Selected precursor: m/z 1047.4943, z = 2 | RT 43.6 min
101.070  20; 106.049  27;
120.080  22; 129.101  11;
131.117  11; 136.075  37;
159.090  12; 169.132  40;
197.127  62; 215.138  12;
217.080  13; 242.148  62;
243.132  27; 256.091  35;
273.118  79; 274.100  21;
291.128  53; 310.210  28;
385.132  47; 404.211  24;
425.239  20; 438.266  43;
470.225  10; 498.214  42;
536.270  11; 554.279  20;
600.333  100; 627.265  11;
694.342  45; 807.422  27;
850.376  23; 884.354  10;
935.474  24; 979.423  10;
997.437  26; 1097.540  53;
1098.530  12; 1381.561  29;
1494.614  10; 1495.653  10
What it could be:
1. ELLSEYDFPGDDLPVIQGS, 90%
Modified residues: none; Molecular formula: C94H140N20O34; Monoisotopic mass: 2092.9841 Da; Explained intensity: 79%; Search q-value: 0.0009
Fragment assignments: 101.070 -> imm. Q, 106.049 -> y1, 120.080 -> imm. F, 136.075 -> imm. Y, 169.132 -> internal PV-CO, 197.127 -> internal PV, 215.138 -> a2, 217.080 -> internal SE, 242.148 -> internal IQ, 243.132 -> b2, 273.118 -> y3-H2O, 274.100 -> y3-NH3, 291.128 -> y3, 310.210 -> internal LPV, 385.132 -> internal PGDD, 404.211 -> y4, 425.239 -> b4-H2O, 438.266 -> internal PVIQ, 498.214 -> internal PGDDL, 554.279 -> b5-H2O, 600.333 -> y6, 850.376 -> b7, 997.437 -> b8, 1097.540 -> y11, 1381.561 -> b12

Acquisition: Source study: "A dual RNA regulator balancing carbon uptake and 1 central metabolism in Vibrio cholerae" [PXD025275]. Species sampled: Vibrio cholerae O1 biovar El Tor str. N16961. Experimental condition: material: cell lysate immunoprecipitate; genotype: wild type with SPA-tagged vcdP over-expression plasmid; treatment: anti-FLAG pull-down; medium: LB; time: mid-log phase. The protease used was trypsin. Precursors were fragmented using HCD; instrument: Q Exactive Plus.